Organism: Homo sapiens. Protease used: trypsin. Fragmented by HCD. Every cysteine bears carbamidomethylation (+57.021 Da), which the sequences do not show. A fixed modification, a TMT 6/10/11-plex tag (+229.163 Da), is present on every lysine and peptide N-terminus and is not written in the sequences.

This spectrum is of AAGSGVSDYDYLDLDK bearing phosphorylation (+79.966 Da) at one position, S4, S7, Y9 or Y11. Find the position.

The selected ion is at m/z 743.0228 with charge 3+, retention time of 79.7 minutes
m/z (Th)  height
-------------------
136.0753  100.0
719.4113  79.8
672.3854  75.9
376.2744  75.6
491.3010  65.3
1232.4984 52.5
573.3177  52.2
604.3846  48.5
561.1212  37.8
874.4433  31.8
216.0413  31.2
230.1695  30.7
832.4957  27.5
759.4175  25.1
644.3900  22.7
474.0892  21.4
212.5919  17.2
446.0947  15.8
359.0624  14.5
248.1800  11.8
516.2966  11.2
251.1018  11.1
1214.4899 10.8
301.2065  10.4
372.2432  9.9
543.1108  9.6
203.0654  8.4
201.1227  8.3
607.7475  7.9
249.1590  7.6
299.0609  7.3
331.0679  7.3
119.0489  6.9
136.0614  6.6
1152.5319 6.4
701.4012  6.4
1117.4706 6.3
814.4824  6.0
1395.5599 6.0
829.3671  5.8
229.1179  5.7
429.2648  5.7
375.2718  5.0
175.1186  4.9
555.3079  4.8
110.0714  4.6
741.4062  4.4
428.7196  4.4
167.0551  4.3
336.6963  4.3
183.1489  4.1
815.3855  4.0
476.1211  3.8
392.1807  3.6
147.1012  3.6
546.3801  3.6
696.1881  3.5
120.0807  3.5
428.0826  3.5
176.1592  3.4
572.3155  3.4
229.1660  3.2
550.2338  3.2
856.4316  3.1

What is seen for b7 at 759.4175 and b8 at 874.4433 fits Y9 and does not fit S7. It is Y9, and not Y11, that fits b9 at 1117.4706 and b10 at 1232.4984. Placement on Y9 fits b5 at 573.3177, b6 at 672.3854 and b8 at 874.4433; placement on S4 does not. Site: Y9. Peptide: AAGSGVSDY[+79.9663]DYLDLDK.

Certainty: 0.98
Assigned peaks:
136.0753: Imm-Y
201.1227: internal LD-CO
203.0654: internal SD
216.0413: Imm-Y(ph)
229.1179: internal LD
230.1695: intact tag
301.2065: b1
331.0679: internal DY[+79.9663]-CO
359.0624: internal DY[+79.9663]
372.2432: b2
376.2744: y1
392.1807: internal DYL
428.0826: internal SDY[+79.9663]-H2O
429.2648: b3
446.0947: internal SDY[+79.9663]
474.0892: internal DY[+79.9663]D
491.3010: y2
516.2966: b4
555.3079: b5-H2O
561.1212: internal SDY[+79.9663]D
573.3177: b5
604.3846: y3
644.3900: a6
672.3854: b6
701.4012: y4-H2O
719.4113: y4
741.4062: b7-H2O
759.4175: b7
814.4824: y5-H2O
832.4957: y5
856.4316: b8-H2O
874.4433: b8
1117.4706: b9
1214.4899: b10-H2O
1232.4984: b10
1395.5599: b11